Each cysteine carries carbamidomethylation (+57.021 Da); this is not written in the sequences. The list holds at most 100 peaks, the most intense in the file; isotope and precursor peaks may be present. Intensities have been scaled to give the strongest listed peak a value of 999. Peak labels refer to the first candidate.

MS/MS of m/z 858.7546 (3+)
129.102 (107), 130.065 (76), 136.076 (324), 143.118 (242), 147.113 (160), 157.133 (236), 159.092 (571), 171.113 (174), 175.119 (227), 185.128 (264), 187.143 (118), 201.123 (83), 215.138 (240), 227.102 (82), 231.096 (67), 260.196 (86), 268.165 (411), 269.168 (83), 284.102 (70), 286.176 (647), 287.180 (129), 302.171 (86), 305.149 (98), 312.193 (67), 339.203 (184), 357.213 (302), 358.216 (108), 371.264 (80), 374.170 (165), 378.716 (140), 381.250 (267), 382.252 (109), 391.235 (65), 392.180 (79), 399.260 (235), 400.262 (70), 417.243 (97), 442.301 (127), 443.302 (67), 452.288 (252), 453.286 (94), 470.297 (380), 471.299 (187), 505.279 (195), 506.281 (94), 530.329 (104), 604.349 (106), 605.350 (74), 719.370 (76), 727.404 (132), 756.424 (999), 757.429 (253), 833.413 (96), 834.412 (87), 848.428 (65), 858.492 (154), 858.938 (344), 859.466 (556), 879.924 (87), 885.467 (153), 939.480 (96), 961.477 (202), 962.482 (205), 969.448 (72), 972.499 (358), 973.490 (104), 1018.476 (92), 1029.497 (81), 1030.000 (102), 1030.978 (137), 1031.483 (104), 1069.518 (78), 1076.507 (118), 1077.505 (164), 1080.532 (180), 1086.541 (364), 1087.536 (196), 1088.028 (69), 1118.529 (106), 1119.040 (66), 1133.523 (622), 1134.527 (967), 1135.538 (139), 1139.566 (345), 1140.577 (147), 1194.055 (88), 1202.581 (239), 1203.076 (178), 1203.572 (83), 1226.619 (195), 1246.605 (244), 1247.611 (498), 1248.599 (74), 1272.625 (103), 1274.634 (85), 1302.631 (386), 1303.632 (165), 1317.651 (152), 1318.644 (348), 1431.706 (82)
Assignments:
y1 +R: 175.119
y3 +LE: 417.243
y4 +I: 530.329
y6 +PE: 756.424
y6^2: 378.716
y7 +Q[+0.9840]: 885.467
y8 +S: 972.499
y9 +N: 1086.541
y10 +W: 1272.625
y17^2: 1030.978
y20^2 +TEL: 1202.581
b2 +AV: 171.113
b7: 727.404
b9 +PD: 939.480
b11 +AE: 1139.566
b12 +Y: 1302.631
y9-NH3: 1069.518
y20-NH3^2: 1194.055
a2: 143.118
a12: 1274.634
Y immonium: 136.076
W immonium: 159.092
y6 M+1: 757.429
y17^2 M+1: 1031.483
y9 M+1: 1087.536
b11 M+1: 1140.577
y20^2 M+1: 1203.076
y20^2 M+2: 1203.572
b12 M+1: 1303.632
Plausible peptides:
1) AVTELGRPDAEYWNSQ[+0.9840]PEILER (confident)
Mods: deamidation on Q16
Precursor error: +0.8 ppm
Backbone bonds with an ion: 13 of 21
Measured neutral mass: 2573.242 Da
Order taken from the database: A1-V2, T3-L5, G6-R7, P8-D9, A10-E11, P17-E18, L20-E21

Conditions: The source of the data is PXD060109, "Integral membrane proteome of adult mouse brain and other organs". Derived from Mus musculus. Sample conditions: genotype: wild type; material: intestine; extract: integral membrane fraction (carbonate-extracted); time: adult. Proteolysis was carried out with trypsin.